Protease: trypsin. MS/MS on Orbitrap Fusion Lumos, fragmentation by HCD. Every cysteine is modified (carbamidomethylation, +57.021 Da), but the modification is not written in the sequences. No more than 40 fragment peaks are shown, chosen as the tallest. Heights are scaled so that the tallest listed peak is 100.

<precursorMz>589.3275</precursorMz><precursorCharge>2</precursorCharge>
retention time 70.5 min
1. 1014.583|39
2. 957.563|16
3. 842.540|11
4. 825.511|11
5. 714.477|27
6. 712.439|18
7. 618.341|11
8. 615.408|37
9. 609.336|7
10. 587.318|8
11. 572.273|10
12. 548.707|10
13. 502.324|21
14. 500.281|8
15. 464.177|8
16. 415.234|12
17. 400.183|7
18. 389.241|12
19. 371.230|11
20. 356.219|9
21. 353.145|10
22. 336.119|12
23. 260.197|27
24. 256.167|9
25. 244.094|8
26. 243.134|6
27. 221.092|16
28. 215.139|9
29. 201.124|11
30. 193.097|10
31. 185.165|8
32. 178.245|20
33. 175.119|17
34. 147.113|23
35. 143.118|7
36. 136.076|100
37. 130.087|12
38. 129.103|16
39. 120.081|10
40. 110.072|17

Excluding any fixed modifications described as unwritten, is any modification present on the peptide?
The answer is no.

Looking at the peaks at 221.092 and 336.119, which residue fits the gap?
The two peaks differ by 115.027; this matches aspartate (D), residue mass 115.027.

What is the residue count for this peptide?
Its length is 10 residues.

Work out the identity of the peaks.
147.113: y(1), 260.197: y(2), 389.241: y(3), 502.324: y(4), 615.408: y(5), 714.477: y(6), 842.540: y(7), 957.563: y(8), 1014.583: y(9), 221.092: b(2), 336.119: b(3), 464.177: b(4), 129.103: y(1)-H2O, 130.087: y(1)-NH3, 371.230: y(3)-H2O, 825.511: y(7)-NH3, 193.097: a(2), 215.139: internal LE-CO, 243.134: internal LE, 244.094: internal DQ, 356.219: internal ILE, 400.183: internal GDQV, 136.076: Imm-Y

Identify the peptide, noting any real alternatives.
YGDQVILELK
Reliability: 99%

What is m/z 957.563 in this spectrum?
The peak at m/z 957.563 is assigned to y(8), which represents the last 8 residues (DQVILELK), charge 1+.

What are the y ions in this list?
y1, y2, y3, y4, y5, y6, y7, y8 and y9.